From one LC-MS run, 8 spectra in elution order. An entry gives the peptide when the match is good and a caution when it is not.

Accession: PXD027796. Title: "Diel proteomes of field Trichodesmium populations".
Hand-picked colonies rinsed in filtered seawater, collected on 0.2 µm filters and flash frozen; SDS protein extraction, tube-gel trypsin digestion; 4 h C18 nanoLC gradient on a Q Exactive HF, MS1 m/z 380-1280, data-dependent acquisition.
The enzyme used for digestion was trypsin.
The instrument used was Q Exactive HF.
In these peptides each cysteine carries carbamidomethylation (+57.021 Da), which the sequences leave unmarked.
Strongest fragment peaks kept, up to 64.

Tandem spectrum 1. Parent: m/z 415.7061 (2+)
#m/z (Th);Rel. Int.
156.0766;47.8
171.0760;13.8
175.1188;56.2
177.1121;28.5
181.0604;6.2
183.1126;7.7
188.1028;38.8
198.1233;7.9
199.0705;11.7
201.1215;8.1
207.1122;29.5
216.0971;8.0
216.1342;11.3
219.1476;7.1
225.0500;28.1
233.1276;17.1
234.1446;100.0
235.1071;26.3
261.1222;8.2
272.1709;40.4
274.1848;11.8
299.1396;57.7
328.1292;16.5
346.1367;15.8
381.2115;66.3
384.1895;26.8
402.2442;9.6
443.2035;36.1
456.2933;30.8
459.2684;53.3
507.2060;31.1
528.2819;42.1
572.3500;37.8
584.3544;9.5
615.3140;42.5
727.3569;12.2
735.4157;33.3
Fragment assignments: none
Candidates, best first: no confident match

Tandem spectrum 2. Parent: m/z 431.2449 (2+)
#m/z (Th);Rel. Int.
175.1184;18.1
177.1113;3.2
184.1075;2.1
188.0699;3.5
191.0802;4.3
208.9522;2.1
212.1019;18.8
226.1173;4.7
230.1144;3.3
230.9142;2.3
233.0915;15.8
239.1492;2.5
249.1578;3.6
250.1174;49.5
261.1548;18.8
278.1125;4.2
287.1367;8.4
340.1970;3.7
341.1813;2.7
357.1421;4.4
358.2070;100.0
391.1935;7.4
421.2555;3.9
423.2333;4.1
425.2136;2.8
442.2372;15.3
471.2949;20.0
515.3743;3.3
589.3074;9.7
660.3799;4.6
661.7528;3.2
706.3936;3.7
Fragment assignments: none
Candidates, best first: no confident match

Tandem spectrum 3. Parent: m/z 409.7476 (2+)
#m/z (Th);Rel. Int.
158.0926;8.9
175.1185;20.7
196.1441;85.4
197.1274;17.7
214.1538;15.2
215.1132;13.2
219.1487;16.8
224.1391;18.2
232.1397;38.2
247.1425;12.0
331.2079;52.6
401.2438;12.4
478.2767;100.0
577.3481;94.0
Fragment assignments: y1 +R = 175.1185; y2 +G = 232.1397; y3 +V = 331.2079; y4 +F = 478.2767; y5 +V = 577.3481; y1-NH3 = 158.0926; y2-NH3 = 215.1132; b2-H2O = 224.1391; a2 = 214.1538; internal VF-CO = 219.1487; internal VF = 247.1425
Candidates, best first:
- QIVFVGR [95%]

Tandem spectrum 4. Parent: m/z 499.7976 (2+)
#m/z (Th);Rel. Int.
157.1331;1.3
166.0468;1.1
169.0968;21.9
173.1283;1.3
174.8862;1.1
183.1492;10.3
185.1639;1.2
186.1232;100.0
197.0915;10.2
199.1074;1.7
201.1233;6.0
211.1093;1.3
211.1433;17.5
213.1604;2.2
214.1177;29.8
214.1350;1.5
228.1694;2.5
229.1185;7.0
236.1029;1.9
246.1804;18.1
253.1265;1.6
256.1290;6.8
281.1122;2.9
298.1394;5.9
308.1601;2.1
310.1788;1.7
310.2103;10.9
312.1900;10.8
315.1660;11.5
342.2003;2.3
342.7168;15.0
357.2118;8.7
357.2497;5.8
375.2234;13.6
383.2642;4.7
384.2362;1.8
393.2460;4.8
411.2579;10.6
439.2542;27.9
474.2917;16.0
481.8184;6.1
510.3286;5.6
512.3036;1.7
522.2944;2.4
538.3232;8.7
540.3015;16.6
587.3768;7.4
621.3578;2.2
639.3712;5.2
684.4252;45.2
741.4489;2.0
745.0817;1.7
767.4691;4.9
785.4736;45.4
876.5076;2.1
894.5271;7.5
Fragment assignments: y2 +VK = 246.1804; y3 +E = 375.2234; y4 +V = 474.2917; y5 +L = 587.3768; y6 +P = 684.4252; y6++ = 342.7168; y7 +T = 785.4736; y7++ = 393.2460; b2 +NV = 214.1177; b3 +T = 315.1660; y2-H2O = 228.1694; y3-H2O = 357.2118; y7-H2O = 767.4691; y7-H2O++ = 384.2362; b2-NH3 = 197.0915; b3-NH3 = 298.1394; a2 = 186.1232; internal VT-CO = 173.1283; internal PL-CO = 183.1492; internal LV-CO = 185.1639; internal TP = 199.1074; internal VT = 201.1233; internal VE-H2O = 211.1093; internal PL = 211.1433; internal LV = 213.1604; internal VE = 229.1185; internal PLV = 310.2103; internal TPL = 312.1900; internal LVE = 342.2003; internal VTPL = 411.2579; internal PLVE = 439.2542; internal PLVEV = 538.3232
Candidates, best first:
- NVTPLVEVK [99%]

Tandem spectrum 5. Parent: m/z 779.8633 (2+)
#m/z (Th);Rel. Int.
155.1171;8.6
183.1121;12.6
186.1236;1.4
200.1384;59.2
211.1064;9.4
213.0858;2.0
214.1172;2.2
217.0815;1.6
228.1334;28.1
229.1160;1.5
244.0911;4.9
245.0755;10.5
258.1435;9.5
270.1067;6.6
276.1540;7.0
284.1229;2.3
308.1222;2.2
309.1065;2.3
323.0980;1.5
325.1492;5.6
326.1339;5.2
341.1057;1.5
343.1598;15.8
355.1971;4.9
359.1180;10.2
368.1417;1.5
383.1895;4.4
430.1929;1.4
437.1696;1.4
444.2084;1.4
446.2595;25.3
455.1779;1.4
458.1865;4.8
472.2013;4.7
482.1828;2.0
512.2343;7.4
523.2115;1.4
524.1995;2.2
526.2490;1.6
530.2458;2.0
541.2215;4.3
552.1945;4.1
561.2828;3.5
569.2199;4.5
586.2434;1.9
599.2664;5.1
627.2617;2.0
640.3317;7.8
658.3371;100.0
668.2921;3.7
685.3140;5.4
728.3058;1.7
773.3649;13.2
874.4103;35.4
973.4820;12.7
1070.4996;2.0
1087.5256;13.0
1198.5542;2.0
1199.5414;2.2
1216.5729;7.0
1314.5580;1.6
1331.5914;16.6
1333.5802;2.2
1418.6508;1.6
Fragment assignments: none
Candidates, best first: unknown

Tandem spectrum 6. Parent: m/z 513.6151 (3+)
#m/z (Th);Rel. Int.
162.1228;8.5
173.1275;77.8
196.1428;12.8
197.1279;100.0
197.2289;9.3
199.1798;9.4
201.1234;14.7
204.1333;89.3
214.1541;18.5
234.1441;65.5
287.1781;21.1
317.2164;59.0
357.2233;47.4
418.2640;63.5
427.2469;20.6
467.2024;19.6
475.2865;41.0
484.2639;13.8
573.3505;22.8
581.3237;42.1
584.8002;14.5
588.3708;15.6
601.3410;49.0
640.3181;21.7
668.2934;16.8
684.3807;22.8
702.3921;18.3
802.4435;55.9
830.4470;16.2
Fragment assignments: none
Candidates, best first: no confident match

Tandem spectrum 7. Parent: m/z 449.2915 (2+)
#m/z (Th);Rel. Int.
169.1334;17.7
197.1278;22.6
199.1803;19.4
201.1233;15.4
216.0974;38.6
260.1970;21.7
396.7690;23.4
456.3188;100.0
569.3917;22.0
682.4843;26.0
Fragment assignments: y2 +LK = 260.1970; y4 +PV = 456.3188; y5 +L = 569.3917; y6 +I = 682.4843; b2 +SQ = 216.0974; internal PV-CO = 169.1334; internal PV = 197.1278
Candidates, best first:
- SQILPVLK [90%]

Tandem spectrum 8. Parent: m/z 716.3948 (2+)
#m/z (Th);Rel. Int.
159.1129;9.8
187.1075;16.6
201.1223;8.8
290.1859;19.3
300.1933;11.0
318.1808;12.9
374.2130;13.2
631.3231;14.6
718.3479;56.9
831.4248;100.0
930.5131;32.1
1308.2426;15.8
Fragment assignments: y4 = 374.2130; y7 +AAD = 631.3231; y8 +S = 718.3479; y9 +I = 831.4248; y10 +V = 930.5131; b2 +SV = 187.1075; b3 +I = 300.1933; a2 = 159.1129; internal TV = 201.1223
Candidates, best first:
- SVITTVISAADAAGR [98%]